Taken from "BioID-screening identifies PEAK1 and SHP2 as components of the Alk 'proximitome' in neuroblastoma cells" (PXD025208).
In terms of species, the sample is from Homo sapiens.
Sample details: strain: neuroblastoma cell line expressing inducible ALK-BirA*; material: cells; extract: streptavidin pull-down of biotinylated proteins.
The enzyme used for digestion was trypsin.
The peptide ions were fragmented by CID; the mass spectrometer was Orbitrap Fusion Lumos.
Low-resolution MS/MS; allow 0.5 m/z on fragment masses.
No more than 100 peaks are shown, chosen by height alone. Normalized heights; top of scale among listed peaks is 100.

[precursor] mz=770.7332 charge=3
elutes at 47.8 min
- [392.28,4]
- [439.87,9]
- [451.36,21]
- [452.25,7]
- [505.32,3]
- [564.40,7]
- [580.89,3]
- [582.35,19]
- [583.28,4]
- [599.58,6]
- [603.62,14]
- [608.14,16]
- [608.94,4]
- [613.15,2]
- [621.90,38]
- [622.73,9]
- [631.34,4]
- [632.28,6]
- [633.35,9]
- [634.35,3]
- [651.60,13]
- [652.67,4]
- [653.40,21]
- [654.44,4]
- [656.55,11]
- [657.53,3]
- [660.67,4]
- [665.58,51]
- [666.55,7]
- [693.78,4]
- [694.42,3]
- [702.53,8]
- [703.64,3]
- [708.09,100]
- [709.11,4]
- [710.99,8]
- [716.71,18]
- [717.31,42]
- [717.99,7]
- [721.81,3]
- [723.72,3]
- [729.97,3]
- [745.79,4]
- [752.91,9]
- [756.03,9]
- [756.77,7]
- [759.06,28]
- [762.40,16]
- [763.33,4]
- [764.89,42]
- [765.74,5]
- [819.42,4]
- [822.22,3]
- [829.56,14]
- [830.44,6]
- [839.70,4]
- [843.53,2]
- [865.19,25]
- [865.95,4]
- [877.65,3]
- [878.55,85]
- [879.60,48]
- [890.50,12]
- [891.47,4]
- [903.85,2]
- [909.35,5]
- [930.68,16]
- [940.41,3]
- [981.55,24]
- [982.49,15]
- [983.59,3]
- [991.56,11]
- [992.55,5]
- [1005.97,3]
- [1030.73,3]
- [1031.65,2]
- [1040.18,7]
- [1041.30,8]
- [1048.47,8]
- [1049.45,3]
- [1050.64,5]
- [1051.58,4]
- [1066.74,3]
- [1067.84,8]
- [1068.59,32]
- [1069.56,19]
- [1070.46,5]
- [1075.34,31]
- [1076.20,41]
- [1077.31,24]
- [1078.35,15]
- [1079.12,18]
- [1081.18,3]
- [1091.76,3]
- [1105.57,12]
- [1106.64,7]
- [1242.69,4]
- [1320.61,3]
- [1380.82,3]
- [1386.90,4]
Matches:
#1 [TMTpro]-SLQEGATGGHSCPQAMK[TMTpro] (prob. 0.99)
Mods: a TMTpro tag on the N-terminus and a TMTpro tag on K17
Elemental formula: C84[13C]14H162N24[15N]4O31S2
Precursor mass error: +1.1 ppm
Intensity explained: 66%
Backbone bonds with an ion: 15 of 16
Assignments:
708.09	b12-H2O^2+
878.55	y5
665.58	b11^2+
879.60	y5 isotope
764.89	prec-H2O^3+
717.31	b12^2+
621.90	b10^2+
1068.59	y7
865.19	b15^2+
981.55	y6
451.36	y1
653.40	y3
1069.56	y7 isotope
582.35	y2
762.40	b4
930.68	b16^2+
982.49	y6 isotope
603.62	y8^2+
829.56	b14^2+
651.60	y10-H2O^2+
1105.57	b9
890.50	b6
656.55	b11-H2O^2+
991.56	b7
633.35	b3
439.87	y5^2+
1048.47	b8
710.99	y11^2+
452.25	y1 isotope
564.40	y2-H2O
1106.64	b9 isotope
992.55	b7 isotope
392.28	b1
1242.69	b10
891.47	b6 isotope
583.28	y2 isotope
654.44	y3 isotope
763.33	b4 isotope
819.42	b5
505.32	b2
634.35	b3 isotope
1049.45	b8 isotope